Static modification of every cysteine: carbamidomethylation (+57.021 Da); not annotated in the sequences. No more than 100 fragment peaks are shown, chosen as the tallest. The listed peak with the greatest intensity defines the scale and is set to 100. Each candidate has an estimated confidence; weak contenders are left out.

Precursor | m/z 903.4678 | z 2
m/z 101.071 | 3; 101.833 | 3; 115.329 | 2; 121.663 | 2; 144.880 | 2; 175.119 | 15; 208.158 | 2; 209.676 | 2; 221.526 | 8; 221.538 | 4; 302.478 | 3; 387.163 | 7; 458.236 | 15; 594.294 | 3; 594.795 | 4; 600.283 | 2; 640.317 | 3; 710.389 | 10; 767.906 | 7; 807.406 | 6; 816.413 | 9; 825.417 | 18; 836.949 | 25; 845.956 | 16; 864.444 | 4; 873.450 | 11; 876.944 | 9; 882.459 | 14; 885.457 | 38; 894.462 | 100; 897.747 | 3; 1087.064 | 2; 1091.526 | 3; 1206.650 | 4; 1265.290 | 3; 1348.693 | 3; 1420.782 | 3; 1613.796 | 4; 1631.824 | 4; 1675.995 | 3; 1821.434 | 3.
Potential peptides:
1. DRDGRPQVVPVEGPER (very likely)
Mods: none; From protein: Tenascin-X (TNXB, P22105); Residues: 1195-1210; Neutral mass: 1804.921 Da; Residues the ladder does not order: G4-R5, P6-V8, V9-E12, G13-E15
Fragment assignments: 894.462 = prec-H2O++, 836.949 = y15-H2O++, 845.956 = y15++, 175.119 = y1, 458.236 = y4, 882.459 = y8, 710.389 = y13++, 816.413 = b15++, 767.906 = y14++, 387.163 = b3, 807.406 = b15-H2O++, 1206.650 = y11, 1613.796 = b15-H2O, 1631.824 = b15, 1348.693 = b12, 101.071 = Imm-Q, 600.283 = b5

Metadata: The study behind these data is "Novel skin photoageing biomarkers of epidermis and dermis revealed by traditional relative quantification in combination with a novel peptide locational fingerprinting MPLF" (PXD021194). The sample was sourced from Homo sapiens. Proteins were proteolysed with trypsin. Mass spectrometer used: Q Exactive.